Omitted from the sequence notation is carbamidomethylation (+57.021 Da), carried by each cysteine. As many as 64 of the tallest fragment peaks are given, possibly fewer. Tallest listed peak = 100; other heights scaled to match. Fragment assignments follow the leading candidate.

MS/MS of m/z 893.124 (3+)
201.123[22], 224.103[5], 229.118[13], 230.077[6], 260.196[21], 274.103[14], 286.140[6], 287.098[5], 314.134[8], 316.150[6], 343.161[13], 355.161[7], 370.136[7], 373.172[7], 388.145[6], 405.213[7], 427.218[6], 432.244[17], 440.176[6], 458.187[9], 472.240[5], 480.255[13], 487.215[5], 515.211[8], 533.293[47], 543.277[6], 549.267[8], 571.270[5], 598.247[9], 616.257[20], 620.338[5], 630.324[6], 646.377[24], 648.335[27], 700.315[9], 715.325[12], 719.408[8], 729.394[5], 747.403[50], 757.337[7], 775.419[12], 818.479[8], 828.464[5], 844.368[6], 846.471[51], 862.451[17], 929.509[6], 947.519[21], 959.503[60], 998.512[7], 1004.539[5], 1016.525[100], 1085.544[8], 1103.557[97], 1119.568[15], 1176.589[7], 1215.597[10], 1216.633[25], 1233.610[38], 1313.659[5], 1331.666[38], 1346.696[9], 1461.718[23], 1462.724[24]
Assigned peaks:
- y2 +LK, 260.196
- y4 +GD, 432.244
- y5 +T, 533.293
- y6 +I, 646.377
- y7 +E, 775.419
- y8 +S, 862.451
- y9 +P, 959.503
- y9 2+, 480.255
- y10 +G, 1016.525
- y11 +S, 1103.557
- y12 +L, 1216.633
- y13 +D, 1331.666
- b3 +KFE, 405.213
- b5 +GS, 549.267
- b6 +V, 648.335
- b7 +V, 747.403
- b8 +V, 846.471
- b9 +T, 947.519
- b10 +G, 1004.539
- b11 +D, 1119.568
- b12 +G, 1176.589
- b13 +G, 1233.610
- b14 +I, 1346.696
- b15 +D, 1461.718
- y10-H2O, 998.512
- y11-H2O, 1085.544
- y11-H2O 2+, 543.277
- y13-H2O, 1313.659
- b6-H2O, 630.324
- b7-H2O, 729.394
- b8-H2O, 828.464
- b9-H2O, 929.509
- b13-H2O, 1215.597
- a6, 620.338
- a7, 719.408
- a8, 818.479
- internal-VT, 201.123
- internal-ID, 229.118
- internal-GDG, 230.077
- internal-EGS, 274.103
- internal-GID, 286.140
- internal-GDGG, 287.098
- internal-PSE, 314.134
- internal-DLS, 316.150
- internal-DGGI, 343.161
- internal-EGSV, 373.172
- internal-PSEI, 427.218
- b15 13C, 1462.724
Putative peptide: KFEGSVVVTGDGGIDLSGPSEITGDLK (confident)
PTMs: none; Formula: C116H189N29O43; Calculated monoisotopic mass: 2676.3494 Da; Intensity explained: 88%; Backbone bonds with an ion: 21 of 26; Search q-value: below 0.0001

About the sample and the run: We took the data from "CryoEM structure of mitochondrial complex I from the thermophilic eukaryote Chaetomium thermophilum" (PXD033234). The analysed material came from Thermochaetoides thermophila. Sample details: material: purified mitochondrial complex I. Protease used: trypsin. Spectra were acquired by HCD fragmentation; the instrument was Orbitrap Fusion Lumos.